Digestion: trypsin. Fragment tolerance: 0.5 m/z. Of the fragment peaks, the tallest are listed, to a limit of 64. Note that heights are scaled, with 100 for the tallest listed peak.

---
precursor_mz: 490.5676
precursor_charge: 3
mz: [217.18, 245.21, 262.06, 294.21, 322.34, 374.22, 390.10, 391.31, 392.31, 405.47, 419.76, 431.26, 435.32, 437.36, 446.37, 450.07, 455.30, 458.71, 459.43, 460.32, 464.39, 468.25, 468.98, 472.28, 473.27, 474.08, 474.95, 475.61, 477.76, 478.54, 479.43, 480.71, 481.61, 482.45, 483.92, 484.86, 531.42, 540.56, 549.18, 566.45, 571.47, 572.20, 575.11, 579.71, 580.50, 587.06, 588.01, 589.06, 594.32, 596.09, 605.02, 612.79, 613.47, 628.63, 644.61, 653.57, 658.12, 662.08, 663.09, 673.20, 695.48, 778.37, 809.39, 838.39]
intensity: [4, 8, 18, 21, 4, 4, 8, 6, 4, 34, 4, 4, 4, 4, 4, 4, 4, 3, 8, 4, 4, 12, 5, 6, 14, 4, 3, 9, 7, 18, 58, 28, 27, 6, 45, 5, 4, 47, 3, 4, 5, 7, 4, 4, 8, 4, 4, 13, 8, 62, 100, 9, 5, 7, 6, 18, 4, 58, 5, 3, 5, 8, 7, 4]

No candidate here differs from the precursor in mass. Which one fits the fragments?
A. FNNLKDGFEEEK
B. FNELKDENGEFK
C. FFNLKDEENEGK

Best fit: B
Tally of matched b and y ions: 5 for A, 13 for B and 4 for C.

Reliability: 0.99
Ions assigned: y2 294.21, y5 594.32, y7 838.39, y7 2+ 419.76, y8 2+ 483.92, y9 2+ 540.56, y10 2+ 605.02, y11 2+ 662.08, b2 262.06, b10 2+ 589.06, b2-NH3 245.21